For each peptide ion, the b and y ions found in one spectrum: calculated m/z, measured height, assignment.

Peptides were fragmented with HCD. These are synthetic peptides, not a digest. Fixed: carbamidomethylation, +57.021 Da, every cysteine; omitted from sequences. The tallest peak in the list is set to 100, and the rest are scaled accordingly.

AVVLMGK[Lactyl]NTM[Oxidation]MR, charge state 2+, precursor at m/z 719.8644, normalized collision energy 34
171.113	80 <b2>
175.119	91 <y1>
270.181	100 <b3>
306.159	10 <y2>
383.265	13 <b4>
453.195	9 <y3>
463.215	5 <y7++>
554.242	7 <y4>
585.277	5 <y9++>
668.285	20 <y5>
868.402	12 <y6>
885.486	6 <b8>
925.423	78 <y7>
1056.464	66 <y8>
1169.548	31 <y9>
1268.616	8 <y10>

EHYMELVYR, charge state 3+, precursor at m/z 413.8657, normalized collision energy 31
134.058	1 <b2++>
169.595	1 <y2++>
175.119	39 <y1>
215.590	1 <b3++>
219.129	8 <y3++>
267.109	32 <b2>
275.671	2 <y4++>
338.182	92 <y2>
340.192	2 <y5++>
345.631	1 <b5++>
402.173	1 <b6++>
430.172	40 <b3>
437.251	100 <y3>
451.707	1 <b7++>
550.335	31 <y4>
555.774	1 <y8++>
561.213	12 <b4>
679.377	4 <y5>
690.255	28 <b5>
803.339	12 <b6>

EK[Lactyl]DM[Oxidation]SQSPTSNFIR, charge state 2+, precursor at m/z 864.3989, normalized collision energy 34
175.119	27 <y1>
288.203	8 <y2>
330.166	8 <b2>
435.271	8 <y3>
445.193	12 <b3>
549.314	8 <y4>
636.346	13 <y5>
737.394	7 <y6>
834.447	100 <y7>
921.479	80 <y8>
1049.537	23 <y9>
1136.569	36 <y10>
1283.605	5 <y11>
1398.632	11 <y12>

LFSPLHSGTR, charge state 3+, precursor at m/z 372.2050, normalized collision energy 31
175.119	34 <y1>
261.160	18 <b2>
276.167	4 <y2>
279.143	39 <y5++>
333.188	17 <y3>
335.685	13 <y6++>
348.192	6 <b3>
348.197	6 <b6++>
384.212	100 <y7++>
420.220	50 <y4>
420.224	50 <b8++>
427.728	97 <y8++>
445.245	1 <b4>
501.262	19 <y9++>
557.279	56 <y5>
670.363	23 <y6>
767.416	20 <y7>
854.448	2 <y8>

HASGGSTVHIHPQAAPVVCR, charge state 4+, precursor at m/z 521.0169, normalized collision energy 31
105.055	1 <b2++>
175.119	35 <y1>
209.103	28 <b2>
296.135	1 <b3>
315.673	40 <y5++>
349.167	3 <b8++>
351.192	12 <y6++>
362.181	3 <b11+++>
394.532	2 <b12+++>
410.178	1 <b5>
417.696	26 <b9++>
434.218	20 <y3>
437.218	51 <b13+++>
450.740	1 <y8++>
460.897	10 <b14+++>
462.247	5 <y12+++>
474.238	8 <b10++>
484.576	9 <b15+++>
495.270	5 <y13+++>
499.266	27 <y9++>
533.286	12 <y4>
542.768	41 <b11++>
567.795	1 <y10++>
591.294	5 <b12++>
598.258	8 <b7>
624.338	2 <y11++>
624.988	4 <y18+++>
630.339	100 <y5>
655.323	12 <b13++>
690.842	4 <b14++>
692.867	3 <y12++>
697.326	9 <b8>
701.376	23 <y6>
726.361	12 <b15++>
772.413	18 <y7>
792.925	2 <y14++>
824.421	1 <b17++>
834.385	6 <b9>
836.441	1 <y15++>
900.472	1 <y8>
947.469	17 <b10>
997.525	6 <y9>
1084.528	1 <b11>

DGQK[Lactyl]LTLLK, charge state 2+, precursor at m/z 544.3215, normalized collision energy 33
147.113	73 <y1>
173.056	25 <b2>
260.197	57 <y2>
301.114	20 <b3>
373.281	32 <y3>
394.268	3 <y6++>
458.297	3 <y7++>
474.329	73 <y4>
486.808	4 <y8++>
501.230	23 <b4>
587.413	83 <y5>
614.314	4 <b5>
715.362	2 <b6>
787.529	100 <y6>
828.446	2 <b7>
915.587	8 <y7>
972.609	2 <y8>

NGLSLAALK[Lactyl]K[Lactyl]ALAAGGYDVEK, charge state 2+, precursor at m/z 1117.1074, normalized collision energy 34
147.113	9 <y1>
172.072	14 <b2>
285.156	42 <b3>
372.188	7 <b4>
606.353	100 <b11++>
710.336	9 <y6>
767.357	24 <y7>
838.394	19 <y8>
909.431	29 <y9>
1022.515	17 <y10>
1093.552	66 <y11>
1293.668	18 <y12>
1606.869	8 <y14>
1677.906	7 <y15>

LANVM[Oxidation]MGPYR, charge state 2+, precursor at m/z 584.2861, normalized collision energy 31
175.119	44 <y1>
185.128	77 <b2>
299.171	81 <b3>
312.152	2 <y5++>
338.182	2 <y2>
385.670	4 <y6++>
398.240	16 <b4>
435.204	11 <y7++>
435.235	22 <y3>
492.225	7 <y8++>
492.257	78 <y4>
545.275	13 <b5>
623.297	96 <y5>
676.316	5 <b6>
733.337	4 <b7>
770.332	100 <y6>
869.401	34 <y7>
983.444	68 <y8>
1054.481	13 <y9>